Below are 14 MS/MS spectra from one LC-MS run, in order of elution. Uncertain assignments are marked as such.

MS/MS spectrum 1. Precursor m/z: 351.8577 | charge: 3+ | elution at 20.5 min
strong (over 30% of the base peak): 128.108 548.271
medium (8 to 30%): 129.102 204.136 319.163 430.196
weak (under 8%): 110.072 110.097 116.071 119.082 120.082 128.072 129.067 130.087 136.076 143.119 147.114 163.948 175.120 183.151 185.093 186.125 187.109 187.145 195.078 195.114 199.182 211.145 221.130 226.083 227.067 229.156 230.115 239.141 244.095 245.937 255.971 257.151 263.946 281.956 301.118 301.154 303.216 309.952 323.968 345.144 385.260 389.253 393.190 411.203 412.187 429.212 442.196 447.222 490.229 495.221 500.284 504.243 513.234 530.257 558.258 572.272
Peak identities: no ion series assigned
ID: no peptide assigned

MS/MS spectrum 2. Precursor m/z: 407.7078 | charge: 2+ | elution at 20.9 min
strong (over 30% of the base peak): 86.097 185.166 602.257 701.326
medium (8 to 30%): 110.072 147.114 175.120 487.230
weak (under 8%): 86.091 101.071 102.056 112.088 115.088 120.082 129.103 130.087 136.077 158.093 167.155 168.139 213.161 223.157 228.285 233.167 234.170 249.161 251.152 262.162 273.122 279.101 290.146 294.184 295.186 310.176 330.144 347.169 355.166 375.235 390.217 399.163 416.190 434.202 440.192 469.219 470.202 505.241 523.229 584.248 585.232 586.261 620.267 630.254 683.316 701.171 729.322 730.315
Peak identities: 86.097 -> Imm-L/I, 112.088 -> Imm-R-NH3, 158.093 -> y1-NH3, 175.120 -> y1, 185.166 -> a2, 213.161 -> b2, 273.122 -> y2-NH3, 290.146 -> y2, 310.176 -> b3-H2O, 330.144 -> y3-NH3, 347.169 -> y3, 355.166 -> internal-VDAS(-18.01), 399.163 -> y4-NH3, 416.190 -> y4, 469.219 -> y5-H2O, 470.202 -> y5-NH3, 487.230 -> y5, 584.248 -> y6-H2O, 585.232 -> y6-NH3, 602.257 -> y6, 683.316 -> y7-H2O, 701.326 -> y7
ID: IVDAS(-18.01)GDR
Chance of being right: 0.55
Could also be: IVD(-18.01)ASGDR, 0.30
The site of the modification is ambiguous.

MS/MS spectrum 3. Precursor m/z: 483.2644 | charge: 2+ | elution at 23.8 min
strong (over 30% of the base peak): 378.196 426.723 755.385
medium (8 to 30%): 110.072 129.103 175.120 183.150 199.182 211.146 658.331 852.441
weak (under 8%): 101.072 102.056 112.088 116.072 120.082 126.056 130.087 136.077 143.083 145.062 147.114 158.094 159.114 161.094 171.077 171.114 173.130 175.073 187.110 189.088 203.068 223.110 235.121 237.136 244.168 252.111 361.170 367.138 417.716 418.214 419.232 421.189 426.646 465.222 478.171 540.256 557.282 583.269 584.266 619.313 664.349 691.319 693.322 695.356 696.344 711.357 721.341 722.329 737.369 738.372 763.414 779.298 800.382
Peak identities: 101.072 -> Imm-Q, 110.072 -> Imm-H, 112.088 -> Imm-R-NH3, 158.094 -> y1-NH3, 175.120 -> y1, 183.150 -> a2, 211.146 -> b2, 378.196 -> y6 2+, 417.716 -> y7-H2O 2+, 418.214 -> y7-NH3 2+, 426.723 -> y7 2+, 540.256 -> y4-NH3, 557.282 -> y4, 658.331 -> y5, 737.369 -> y6-H2O, 755.385 -> y6, 852.441 -> y7
ID: IPPTH(+15.99)QTR
Chance of being right: 0.70
Could also be: -

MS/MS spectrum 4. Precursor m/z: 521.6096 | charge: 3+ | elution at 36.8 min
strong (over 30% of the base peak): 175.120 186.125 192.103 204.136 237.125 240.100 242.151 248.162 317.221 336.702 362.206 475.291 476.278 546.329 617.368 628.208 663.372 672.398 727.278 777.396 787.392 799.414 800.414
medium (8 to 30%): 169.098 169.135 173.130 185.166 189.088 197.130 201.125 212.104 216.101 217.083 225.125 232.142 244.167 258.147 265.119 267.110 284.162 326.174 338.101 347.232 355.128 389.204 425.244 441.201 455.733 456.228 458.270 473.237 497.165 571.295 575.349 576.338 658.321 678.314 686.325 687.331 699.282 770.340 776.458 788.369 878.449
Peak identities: 189.088 -> a2, 217.083 -> b2, 237.125 -> b4 2+, 258.147 -> y2-NH3, 362.206 -> y3, 473.237 -> b4, 475.291 -> y4, 576.338 -> y5, 658.321 -> b6, 663.372 -> y6, 770.340 -> b7-NH3, 776.458 -> y7
ID: SEK(+57.02)AGQEISTISQK
Chance of being right: 0.70
Could also be: -

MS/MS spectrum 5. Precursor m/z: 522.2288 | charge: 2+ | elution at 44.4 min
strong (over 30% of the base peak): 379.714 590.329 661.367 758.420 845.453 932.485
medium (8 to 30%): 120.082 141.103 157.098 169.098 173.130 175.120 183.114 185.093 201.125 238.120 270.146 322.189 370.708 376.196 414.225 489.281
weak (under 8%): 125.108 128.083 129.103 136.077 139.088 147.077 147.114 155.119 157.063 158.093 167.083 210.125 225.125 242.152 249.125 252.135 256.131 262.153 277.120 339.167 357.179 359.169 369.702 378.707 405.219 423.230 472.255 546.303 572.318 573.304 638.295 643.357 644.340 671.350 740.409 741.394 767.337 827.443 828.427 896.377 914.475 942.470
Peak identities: 120.082 -> Imm-F, 158.093 -> y1-NH3, 175.120 -> y1, 249.125 -> a2, 277.120 -> b2, 322.189 -> y2, 638.295 -> y5, 767.337 -> y6, 896.377 -> y7
ID: FEESNN(+0.98)FR
Chance of being right: 0.40
Could also be: FEESN(+0.98)NFR, 0.25
The site of the modification is ambiguous.

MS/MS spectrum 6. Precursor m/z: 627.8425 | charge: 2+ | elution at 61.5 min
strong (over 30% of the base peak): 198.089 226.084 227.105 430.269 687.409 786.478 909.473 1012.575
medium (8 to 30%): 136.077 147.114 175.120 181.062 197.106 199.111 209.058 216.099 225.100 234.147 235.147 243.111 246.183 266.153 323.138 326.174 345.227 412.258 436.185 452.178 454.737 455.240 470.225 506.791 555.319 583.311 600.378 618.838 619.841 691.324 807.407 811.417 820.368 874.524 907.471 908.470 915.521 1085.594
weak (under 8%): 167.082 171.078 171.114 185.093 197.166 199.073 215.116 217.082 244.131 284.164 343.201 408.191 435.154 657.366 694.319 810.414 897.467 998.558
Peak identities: 147.114 -> y1, 167.082 -> internal-PS-H2O, 171.114 -> internal-GI, 185.093 -> internal-PS, 199.111 -> internal-PE-CO, 215.116 -> a2, 225.100 -> b2-H2O, 226.084 -> b2-NH3, 227.105 -> internal-PE, 243.111 -> b2, 244.131 -> internal-VSG, 246.183 -> y2, 266.153 -> internal-PSV-H2O, 284.164 -> internal-PSV, 323.138 -> b3-NH3, 326.174 -> internal-PEV, 412.258 -> y4-H2O, 430.269 -> y4, 452.178 -> b4-NH3, 470.225 -> internal-PEVSG, 506.791 -> y10 2+, 583.311 -> internal-PEVSGI, 600.378 -> y6, 618.838 -> p-H2O 2+, 687.409 -> y7, 694.319 -> b7-H2O, 786.478 -> y8, 807.407 -> b8-H2O, 915.521 -> y9, 1012.575 -> y10
ID: QNPEVSGIPSVK
Chance of being right: 0.99
Could also be: -
Mass error: +7.1 ppm | Explained intensity: 58% | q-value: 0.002 | Cleavage: one end was not made by the enzyme

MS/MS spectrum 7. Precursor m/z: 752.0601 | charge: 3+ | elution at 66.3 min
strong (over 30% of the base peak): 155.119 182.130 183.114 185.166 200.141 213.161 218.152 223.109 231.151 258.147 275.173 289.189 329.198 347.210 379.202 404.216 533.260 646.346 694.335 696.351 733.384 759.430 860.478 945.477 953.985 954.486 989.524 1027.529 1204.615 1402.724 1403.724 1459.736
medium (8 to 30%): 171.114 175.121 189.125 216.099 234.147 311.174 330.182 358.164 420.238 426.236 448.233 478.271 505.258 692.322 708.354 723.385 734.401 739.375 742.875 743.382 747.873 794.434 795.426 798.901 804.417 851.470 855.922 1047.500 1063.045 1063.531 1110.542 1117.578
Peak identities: 182.130 -> b2-H2O, 183.114 -> b2-NH3, 200.141 -> b2, 216.099 -> internal-SQ, 218.152 -> y2, 289.189 -> y3, 311.174 -> internal-PVN, 329.198 -> b3-H2O, 330.182 -> b3-NH3, 347.210 -> b3, 358.164 -> internal-LED, 404.216 -> y4, 426.236 -> b8 2+, 448.233 -> internal-PVNH, 505.258 -> internal-PVNHG, 533.260 -> y5, 646.346 -> y6, 747.873 -> b14 2+, 759.430 -> y7, 794.434 -> b7, 798.901 -> y15 2+, 804.417 -> b15 2+, 855.922 -> y16 2+, 860.478 -> y8, 945.477 -> y18-NH3 2+, 953.985 -> y18 2+, 954.486 -> y18 2+ 13C, 989.524 -> y9, 1027.529 -> y19 2+, 1063.045 -> y20 2+, 1117.578 -> y10, 1204.615 -> y11, 1402.724 -> y13, 1403.724 -> y13 13C, 1459.736 -> y14
ID: KAFPVNHGPTSQETLLEDAAK as its M+1 isotope
Chance of being right: 0.99
Could also be: -
Explained intensity: 61% | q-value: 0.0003 | From protein: Ubiquitin carboxyl-terminal hydrolase (101746072, E5EVW1)

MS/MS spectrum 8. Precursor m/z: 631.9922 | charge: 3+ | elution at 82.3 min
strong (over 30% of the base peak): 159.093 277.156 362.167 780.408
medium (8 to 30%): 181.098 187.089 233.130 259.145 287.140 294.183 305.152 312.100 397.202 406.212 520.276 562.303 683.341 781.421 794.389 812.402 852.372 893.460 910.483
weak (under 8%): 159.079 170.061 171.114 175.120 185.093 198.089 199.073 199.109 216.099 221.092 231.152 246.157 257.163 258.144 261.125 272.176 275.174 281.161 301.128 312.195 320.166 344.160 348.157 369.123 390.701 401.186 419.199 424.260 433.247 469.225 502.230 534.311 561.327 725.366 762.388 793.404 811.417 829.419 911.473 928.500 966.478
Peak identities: 159.093 -> Imm-W, 257.163 -> y2-H2O, 258.144 -> y2-NH3, 275.174 -> y2, 281.161 -> b5-H2O 2+, 287.140 -> internal-ASQ, 348.157 -> internal-PYS, 390.701 -> y7 2+, 406.212 -> b7-H2O 2+, 419.199 -> internal-PYSA, 424.260 -> b4-H2O, 433.247 -> y4, 520.276 -> y5, 561.327 -> b5-H2O, 562.303 -> b5-NH3, 683.341 -> y6, 725.366 -> b6-NH3, 762.388 -> y7-H2O, 811.417 -> b7-H2O, 812.402 -> b7-NH3, 829.419 -> b7, 910.483 -> b8-H2O, 911.473 -> b8-NH3, 928.500 -> b8, 966.478 -> y8
ID: QTLVHYSVWPYSASQK
Chance of being right: 0.90
Could also be: -
Mass error: +6.7 ppm | Explained intensity: 44% | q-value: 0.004 | Cleavage: one end was not made by the enzyme

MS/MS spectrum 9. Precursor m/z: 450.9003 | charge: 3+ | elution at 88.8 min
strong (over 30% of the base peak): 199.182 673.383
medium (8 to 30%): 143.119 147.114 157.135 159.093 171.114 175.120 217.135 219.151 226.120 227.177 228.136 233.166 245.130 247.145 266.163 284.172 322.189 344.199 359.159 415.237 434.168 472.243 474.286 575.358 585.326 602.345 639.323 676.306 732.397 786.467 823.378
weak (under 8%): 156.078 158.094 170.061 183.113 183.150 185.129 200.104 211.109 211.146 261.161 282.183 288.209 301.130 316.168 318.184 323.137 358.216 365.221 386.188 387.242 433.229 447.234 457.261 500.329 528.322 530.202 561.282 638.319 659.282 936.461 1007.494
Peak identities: 147.114 -> y1, 217.135 -> a2, 245.130 -> b2, 266.163 -> y2-H2O, 284.172 -> y2, 318.184 -> internal-FVA, 344.199 -> b3, 387.242 -> a4, 415.237 -> b4, 447.234 -> y3, 500.329 -> a5, 528.322 -> b5, 530.202 -> internal-DNYH, 561.282 -> y4, 659.282 -> y5-NH3, 676.306 -> y5, 823.378 -> y6, 936.461 -> y7, 1007.494 -> y8
ID: PFVALFDNYHK
Chance of being right: 0.99
Could also be: -
Mass error: +1.7 ppm | Explained intensity: 26% | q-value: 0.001 | From protein: EndoU domain-containing protein (101740108, A0A8R2APU2)

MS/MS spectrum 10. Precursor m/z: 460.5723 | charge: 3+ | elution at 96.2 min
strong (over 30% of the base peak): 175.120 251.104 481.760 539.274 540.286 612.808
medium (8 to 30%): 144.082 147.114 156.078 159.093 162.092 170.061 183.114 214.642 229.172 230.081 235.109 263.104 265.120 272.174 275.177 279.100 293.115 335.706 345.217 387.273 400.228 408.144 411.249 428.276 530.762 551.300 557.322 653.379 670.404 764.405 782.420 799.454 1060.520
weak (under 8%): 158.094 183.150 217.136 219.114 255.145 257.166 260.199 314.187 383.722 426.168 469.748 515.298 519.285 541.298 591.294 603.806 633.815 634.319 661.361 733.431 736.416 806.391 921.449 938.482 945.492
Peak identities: no ion series assigned
ID: no confident match

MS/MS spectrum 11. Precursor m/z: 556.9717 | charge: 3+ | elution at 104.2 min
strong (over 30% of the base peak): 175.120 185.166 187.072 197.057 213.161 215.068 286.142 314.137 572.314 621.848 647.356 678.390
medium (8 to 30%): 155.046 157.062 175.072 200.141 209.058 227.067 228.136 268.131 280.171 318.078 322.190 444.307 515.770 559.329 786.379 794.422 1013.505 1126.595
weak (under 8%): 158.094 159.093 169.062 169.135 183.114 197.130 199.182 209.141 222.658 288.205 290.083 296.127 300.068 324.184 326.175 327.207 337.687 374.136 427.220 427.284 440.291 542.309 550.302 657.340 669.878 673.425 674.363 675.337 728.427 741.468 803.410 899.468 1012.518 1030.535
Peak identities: 158.094 -> y1-NH3, 175.120 -> y1, 185.166 -> internal-VL-CO, 187.072 -> a2, 197.057 -> b2-H2O, 200.141 -> internal-IN-CO, 213.161 -> internal-VL, 215.068 -> b2, 222.658 -> y3 2+, 228.136 -> internal-IN, 280.171 -> y4 2+, 286.142 -> a3, 288.205 -> y2, 296.127 -> b3-H2O, 314.137 -> b3, 327.207 -> internal-VIN, 337.687 -> y5 2+, 427.220 -> b4, 427.284 -> y3-NH3, 440.291 -> internal-LVIN, 444.307 -> y3, 515.770 -> y8 2+, 542.309 -> y4-NH3, 559.329 -> y4, 572.314 -> y9 2+, 621.848 -> y10 2+, 657.340 -> y5-NH3, 669.878 -> y11-NH3 2+, 674.363 -> y5, 678.390 -> y11 2+, 786.379 -> y6-NH3, 803.410 -> y6, 899.468 -> y7-NH3, 1012.518 -> y8-H2O, 1013.505 -> y8-NH3, 1030.535 -> y8, 1126.595 -> y9-NH3
ID: (+42.01)-DGVLVINIEDDRIR
Chance of being right: 0.85
Could also be: -
Mass error: +5.4 ppm | Explained intensity: 71% | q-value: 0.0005

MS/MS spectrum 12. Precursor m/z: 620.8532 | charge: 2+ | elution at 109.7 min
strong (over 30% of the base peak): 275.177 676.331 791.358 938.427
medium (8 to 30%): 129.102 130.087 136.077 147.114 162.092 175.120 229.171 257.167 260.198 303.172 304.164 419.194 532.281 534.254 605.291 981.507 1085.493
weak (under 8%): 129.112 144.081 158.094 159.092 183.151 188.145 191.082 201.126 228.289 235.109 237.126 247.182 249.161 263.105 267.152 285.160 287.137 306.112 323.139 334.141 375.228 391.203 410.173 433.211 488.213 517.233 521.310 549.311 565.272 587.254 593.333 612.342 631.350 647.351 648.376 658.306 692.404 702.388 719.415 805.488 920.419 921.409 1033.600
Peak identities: 129.102 -> y1-H2O, 130.087 -> y1-NH3, 147.114 -> y1, 260.198 -> y2, 306.112 -> b3-NH3, 323.139 -> b3, 375.228 -> y3, 419.194 -> b4-NH3, 521.310 -> a5, 532.281 -> b5-NH3, 549.311 -> b5, 593.333 -> y5, 612.342 -> p-NH3 2+, 631.350 -> b6-NH3, 648.376 -> b6, 692.404 -> y6, 702.388 -> b7-NH3, 719.415 -> b7, 805.488 -> y7, 981.507 -> b9
ID: KGDLLVAFDIK with a sodium ion in place of a proton (+21.982 Da); the site is not settled
Chance of being right: 0.90
Could also be: -

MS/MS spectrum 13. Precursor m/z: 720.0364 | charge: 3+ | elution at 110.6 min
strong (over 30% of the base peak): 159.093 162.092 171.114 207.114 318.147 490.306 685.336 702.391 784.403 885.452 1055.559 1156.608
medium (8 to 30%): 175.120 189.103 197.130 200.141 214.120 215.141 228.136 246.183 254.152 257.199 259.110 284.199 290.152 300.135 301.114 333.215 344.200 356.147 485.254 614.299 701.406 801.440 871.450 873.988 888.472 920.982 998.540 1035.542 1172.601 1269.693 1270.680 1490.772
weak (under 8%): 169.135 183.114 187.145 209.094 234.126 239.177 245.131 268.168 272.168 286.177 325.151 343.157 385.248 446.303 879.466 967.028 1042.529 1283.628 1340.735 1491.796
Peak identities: 162.092 -> a1, 215.141 -> y4-NH3 2+, 246.183 -> y2, 290.152 -> a2, 300.135 -> b2-H2O, 318.147 -> b2, 333.215 -> y3, 356.147 -> internal-PEE, 446.303 -> y4, 801.440 -> y7, 871.450 -> y15 2+, 888.472 -> y8, 920.982 -> y16 2+, 1035.542 -> y9, 1172.601 -> y10, 1283.628 -> y11-NH3
ID: (+42.01)-FQVNLDVQHFSPEEISVK
Chance of being right: 0.75
Could also be: -

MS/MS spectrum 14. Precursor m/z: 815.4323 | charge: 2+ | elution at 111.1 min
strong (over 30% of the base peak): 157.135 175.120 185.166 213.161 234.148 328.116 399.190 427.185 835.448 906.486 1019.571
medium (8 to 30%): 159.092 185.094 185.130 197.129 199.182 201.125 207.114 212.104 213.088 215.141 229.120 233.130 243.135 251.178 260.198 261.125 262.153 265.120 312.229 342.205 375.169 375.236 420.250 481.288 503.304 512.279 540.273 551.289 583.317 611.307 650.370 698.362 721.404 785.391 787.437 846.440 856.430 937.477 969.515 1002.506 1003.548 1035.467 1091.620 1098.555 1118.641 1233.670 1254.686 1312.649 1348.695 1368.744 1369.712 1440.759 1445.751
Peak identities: 233.130 -> a2, 260.198 -> y2, 261.125 -> b2, 375.169 -> b3, 1003.548 -> y8-NH3, 1091.620 -> y9, 1254.686 -> y10
ID: YPNYAQQLYDIIK as its M+1 isotope
Chance of being right: 0.40
Could also be: -

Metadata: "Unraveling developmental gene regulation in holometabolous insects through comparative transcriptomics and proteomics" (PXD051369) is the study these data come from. Sample: Bombyx mori. Sample details: material: whole animal; time: egg, freshly laid (white); stage: egg. Enzyme: trypsin. Fragmentation: HCD; instrument: Orbitrap Exploris 480.